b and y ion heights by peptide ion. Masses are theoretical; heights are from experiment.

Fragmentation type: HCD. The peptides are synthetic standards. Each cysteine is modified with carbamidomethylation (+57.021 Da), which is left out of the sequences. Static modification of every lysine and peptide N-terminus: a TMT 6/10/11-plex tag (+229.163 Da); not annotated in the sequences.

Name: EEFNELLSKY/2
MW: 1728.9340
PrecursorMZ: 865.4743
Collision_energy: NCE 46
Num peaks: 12
359.213 86 b1+
488.255 100 b2+
539.339 18 y2+
626.371 28 y3+
635.324 37 b3+
739.455 13 y4+
749.367 61 b4+
878.409 79 b5+
981.582 2 y6+
991.493 24 b6+
1104.578 4 b7+
1191.609 3 b8+

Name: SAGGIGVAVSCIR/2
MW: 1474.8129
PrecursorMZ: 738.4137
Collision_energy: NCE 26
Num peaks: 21
175.119 100 y1+
317.202 66 b1+
388.239 61 b2+
445.261 25 b3+
502.282 41 b4+
535.266 24 y4+
615.366 82 b5+
634.334 11 y5+
672.388 34 b6+
705.371 57 y6+
771.456 76 b7+
804.440 25 y7+
842.493 78 b8+
861.461 90 y8+
941.562 56 b9+
974.545 20 y9+
1031.567 33 y10+
1088.588 69 y11+
1159.625 87 y12+
1188.624 28 b11+
1301.708 47 b12+

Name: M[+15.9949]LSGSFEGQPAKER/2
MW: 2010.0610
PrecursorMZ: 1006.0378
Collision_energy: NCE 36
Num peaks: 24
175.119 54 y1+
304.162 13 y2+
377.206 43 b1+
490.290 14 b2+
507.798 8 y7++
577.322 11 b3+
634.343 4 b4+
645.854 8 y9++
661.419 7 y3+
717.881 10 y11++
721.375 5 b5+
761.397 10 y12++
817.939 20 y13++
829.509 79 y5+
918.982 5 b13++
957.568 15 y6+
1014.589 100 y7+
1143.632 23 y8+
1182.566 11 b9+
1290.700 29 y9+
1377.732 14 y10+
1434.754 39 y11+
1521.786 51 y12+
1634.870 40 y13+

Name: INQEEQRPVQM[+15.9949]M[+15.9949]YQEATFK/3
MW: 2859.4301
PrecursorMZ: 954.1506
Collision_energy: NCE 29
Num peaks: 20
343.254 83 b1+
376.276 83 y1+
457.297 33 b2+
523.344 67 y2+
564.304 67 b7++
585.356 33 b3+
624.392 50 y3+
695.429 83 y4+
714.398 50 b4+
726.394 33 b10++
824.472 50 y5+
843.441 100 b5+
952.530 33 y6+
971.500 17 b6+
1009.505 17 y14++
1083.511 17 b15++
1115.593 33 y7+
1127.601 17 b7+
1138.548 17 y16++
1259.599 33 y18++

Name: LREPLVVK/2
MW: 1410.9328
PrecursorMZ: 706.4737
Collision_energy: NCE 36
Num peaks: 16
343.254 13 b1+
376.276 100 y1+
469.305 7 b6++
475.344 43 y2+
499.355 37 b2+
518.839 3 b7++
535.350 9 y7++
574.413 16 y3+
628.398 54 b3+
687.497 5 y4+
784.549 68 y5+
838.535 8 b5+
913.592 22 y6+
937.603 20 b6+
1036.672 27 b7+
1069.693 3 y7+

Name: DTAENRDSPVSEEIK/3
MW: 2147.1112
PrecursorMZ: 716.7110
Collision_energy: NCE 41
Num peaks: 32
345.197 59 b1+
374.226 2 y4++
376.276 100 y1+
446.245 32 b2+
458.738 14 b6++
489.360 58 y2+
515.803 2 y7++
516.251 48 b7++
517.282 50 b3+
559.767 11 b8++
608.294 5 b9++
646.325 61 b4+
657.828 8 b10++
694.883 2 y10++
701.344 9 b11++
747.445 19 y4+
760.367 24 b5+
765.865 25 b12++
830.387 39 b13++
834.477 59 y5+
851.944 4 y13++
886.929 5 b14++
902.468 21 y14++
916.469 3 b6+
933.545 11 y6+
1030.598 22 y7+
1117.630 11 y8+
1232.657 6 y9+
1314.649 3 b10+
1401.681 2 b11+
1530.723 3 b12+
1659.766 3 b13+

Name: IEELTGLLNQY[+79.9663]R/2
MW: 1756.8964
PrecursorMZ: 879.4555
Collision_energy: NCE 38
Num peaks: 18
175.119 71 y1+
343.254 100 b1+
418.149 12 y2+
472.297 73 b2+
601.339 80 b3+
660.250 17 y4+
714.424 50 b4+
773.334 19 y5+
815.471 34 b5+
872.493 59 b6+
943.440 35 y7+
985.577 60 b7+
1044.487 46 y8+
1098.661 32 b8+
1157.571 20 y9+
1212.704 18 b9+
1286.614 15 y10+
1415.657 26 y11+

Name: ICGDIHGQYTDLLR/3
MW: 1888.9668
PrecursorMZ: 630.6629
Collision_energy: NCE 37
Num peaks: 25
175.119 18 y1+
288.203 2 y2+
343.254 9 b1+
401.287 19 y3+
463.242 9 b6++
491.753 8 b7++
503.285 3 b2+
516.314 4 y4+
551.786 18 y9++
555.782 7 b8++
560.306 3 b3+
608.328 4 y10++
617.362 8 y5+
637.313 2 b9++
675.333 100 b4+
745.351 9 b11++
774.367 1 y13++
780.425 14 y6+
788.417 36 b5+
801.893 1 b12++
908.484 9 y7+
925.476 3 b6+
965.505 57 y8+
1102.564 7 y9+
1215.648 1 y10+

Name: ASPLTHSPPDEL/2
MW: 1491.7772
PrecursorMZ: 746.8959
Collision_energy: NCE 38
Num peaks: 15
261.145 2 y2+
301.207 11 b1+
376.171 1 y3+
388.239 27 b2+
418.745 8 b6++
462.261 13 b7++
473.224 26 y4+
510.787 12 b8++
570.277 100 y5+
598.376 23 b4+
616.827 3 b10++
657.309 4 y6+
699.424 45 b5+
836.483 25 b6+
923.515 20 b7+

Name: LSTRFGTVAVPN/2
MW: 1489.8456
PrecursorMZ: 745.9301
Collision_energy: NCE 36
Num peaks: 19
133.061 5 y1+
230.114 90 y2+
329.182 3 y3+
343.254 5 b1+
430.286 3 b2+
496.790 5 b7++
531.334 2 b3+
546.324 26 b8++
581.843 100 b9++
631.377 47 b10++
679.903 4 b11++
687.435 3 b4+
891.525 2 b6+
992.573 3 b7+
1061.574 2 y10+
1091.641 9 b8+
1148.606 7 y11+
1162.678 42 b9+
1261.747 34 b10+

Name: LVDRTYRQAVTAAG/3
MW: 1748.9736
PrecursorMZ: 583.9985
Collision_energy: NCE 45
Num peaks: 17
147.076 96 y2+
218.114 10 y3+
343.254 65 b1+
357.229 19 b4++
407.753 6 b5++
442.323 46 b2+
489.285 19 b6++
557.350 100 b3+
567.335 71 b7++
597.323 23 y11++
631.364 17 b8++
666.883 31 b9++
716.417 6 b10++
766.941 12 b11++
936.490 10 y9+
977.562 10 b6+
1037.537 10 y10+

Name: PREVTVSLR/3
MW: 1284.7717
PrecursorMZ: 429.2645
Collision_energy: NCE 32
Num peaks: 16
175.119 100 y1+
288.203 8 y2+
306.687 42 b3++
356.221 4 b4++
375.235 46 y3+
406.745 23 b5++
456.279 34 b6++
474.303 47 y4+
499.795 96 b7++
556.337 22 b8++
575.351 87 y5+
674.420 30 y6+
803.462 6 y7+
812.483 8 b5+
911.551 6 b6+
998.583 15 b7+

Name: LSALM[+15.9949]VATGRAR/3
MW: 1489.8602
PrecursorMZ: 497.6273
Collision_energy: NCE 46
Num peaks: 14
175.119 33 y1+
230.143 17 y4++
246.156 10 y2+
280.667 4 y5++
316.185 7 y6++
343.254 21 b1+
365.720 8 y7++
430.286 53 b2+
459.279 6 y4+
501.323 100 b3+
560.326 13 y5+
631.363 14 y6+
730.432 6 y7+
761.443 3 b5+

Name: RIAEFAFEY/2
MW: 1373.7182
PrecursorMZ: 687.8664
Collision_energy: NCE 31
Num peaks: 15
182.081 11 y1+
311.124 4 y2+
350.221 11 b4++
386.271 3 b1+
423.755 11 b5++
458.192 2 y3+
459.274 43 b6++
532.808 48 b7++
570.393 3 b3+
597.329 100 b8++
699.435 11 b4+
846.503 12 b5+
917.541 40 b6+
1064.609 25 b7+
1193.652 11 b8+